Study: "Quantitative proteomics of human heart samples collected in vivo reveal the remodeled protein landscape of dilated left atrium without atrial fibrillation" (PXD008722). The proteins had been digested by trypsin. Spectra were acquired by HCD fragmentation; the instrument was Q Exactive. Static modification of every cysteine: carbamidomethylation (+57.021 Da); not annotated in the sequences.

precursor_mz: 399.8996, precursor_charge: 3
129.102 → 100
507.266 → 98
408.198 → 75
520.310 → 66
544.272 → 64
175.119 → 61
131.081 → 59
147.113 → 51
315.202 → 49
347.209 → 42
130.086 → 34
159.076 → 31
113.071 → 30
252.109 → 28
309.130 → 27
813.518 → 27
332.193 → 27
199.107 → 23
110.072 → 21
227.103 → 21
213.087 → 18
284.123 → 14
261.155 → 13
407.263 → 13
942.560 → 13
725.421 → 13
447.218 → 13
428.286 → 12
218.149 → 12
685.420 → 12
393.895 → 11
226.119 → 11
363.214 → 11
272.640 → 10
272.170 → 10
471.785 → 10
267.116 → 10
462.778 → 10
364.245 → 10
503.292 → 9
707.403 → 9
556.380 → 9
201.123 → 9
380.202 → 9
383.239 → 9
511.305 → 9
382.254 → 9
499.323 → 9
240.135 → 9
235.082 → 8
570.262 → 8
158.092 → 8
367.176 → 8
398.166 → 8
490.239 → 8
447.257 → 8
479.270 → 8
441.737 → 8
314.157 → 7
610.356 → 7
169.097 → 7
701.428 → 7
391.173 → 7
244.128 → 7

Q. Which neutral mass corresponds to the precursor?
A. Neutral mass = 3 × (m/z − 1.00728) = 1196.677 Da.

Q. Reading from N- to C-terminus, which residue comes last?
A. Lysine (K)

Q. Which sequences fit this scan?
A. GTPEKEKLPAK (0.99)

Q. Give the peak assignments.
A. 147.113 -> y1, 218.149 -> y2, 315.202 -> y3, 428.286 -> y4, 556.380 -> y5, 685.420 -> y6, 813.518 -> y7, 407.263 -> y7++, 942.560 -> y8, 471.785 -> y8++, 520.310 -> y9++, 347.209 -> y9+++, 159.076 -> b2, 129.102 -> y1-H2O, 130.086 -> y1-NH3, 201.123 -> y2-NH3, 462.778 -> y8-H2O++, 511.305 -> y9-H2O++, 131.081 -> a2, 393.895 -> prec-H2O+++, 499.323 -> internal KEKL, 725.421 -> internal PEKEKL
Likely also present: NHGVVM[Oxidation]PDANK/3 at m/z 399.86, with 252.109 -> b2, 261.155 -> y2, 309.130 -> b3, 332.193 -> y3, 408.198 -> b4, 447.218 -> y4, 507.266 -> b5, 544.272 -> y5